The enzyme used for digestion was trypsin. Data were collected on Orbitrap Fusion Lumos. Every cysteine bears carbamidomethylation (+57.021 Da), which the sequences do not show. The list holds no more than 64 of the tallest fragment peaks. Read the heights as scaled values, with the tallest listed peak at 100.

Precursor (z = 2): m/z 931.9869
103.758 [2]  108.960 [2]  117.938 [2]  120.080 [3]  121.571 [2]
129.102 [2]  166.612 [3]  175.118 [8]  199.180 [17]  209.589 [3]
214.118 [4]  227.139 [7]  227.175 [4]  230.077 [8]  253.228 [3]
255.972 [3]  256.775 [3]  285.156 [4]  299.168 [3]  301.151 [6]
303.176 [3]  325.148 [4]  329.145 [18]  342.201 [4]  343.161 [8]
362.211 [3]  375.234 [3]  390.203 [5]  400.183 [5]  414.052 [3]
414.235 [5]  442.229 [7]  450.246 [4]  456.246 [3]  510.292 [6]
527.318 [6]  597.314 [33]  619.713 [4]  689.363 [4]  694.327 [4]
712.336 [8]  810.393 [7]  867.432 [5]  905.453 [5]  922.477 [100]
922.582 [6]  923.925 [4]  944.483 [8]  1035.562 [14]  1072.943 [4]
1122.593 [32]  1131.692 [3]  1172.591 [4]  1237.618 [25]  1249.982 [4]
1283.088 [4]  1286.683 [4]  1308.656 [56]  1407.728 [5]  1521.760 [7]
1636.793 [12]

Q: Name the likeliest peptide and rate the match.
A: LLDGGVADSIPLDFFQR
Probability: 0.99
Alternative assignments: none in contention

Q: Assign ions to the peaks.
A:
922.477 → y7
1308.656 → y11
597.314 → y4
1122.593 → y9
1237.618 → y10
329.145 → internal DGGV
199.180 → a2
1035.562 → y8
1636.793 → y15
230.077 → internal DGG
343.161 → internal LDGG
712.336 → y5
175.118 → y1
1521.760 → y14
810.393 → b9-H2O
1407.728 → y12
905.453 → y7-NH3
227.175 → b2
450.246 → y3
285.156 → internal GGVA
694.327 → y5-H2O
342.201 → b3
214.118 → internal GGV
303.176 → y2
456.246 → b5
120.080 → immonium F

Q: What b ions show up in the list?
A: b2, b3 and b5.

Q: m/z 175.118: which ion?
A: m/z 175.118 is labelled y1, which refers to the last residue (R), charge 1+.

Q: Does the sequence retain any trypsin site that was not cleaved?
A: None.

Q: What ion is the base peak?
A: m/z 922.477 is assigned as y7, that is, the last 7 residues (PLDFFQR), charge 1+.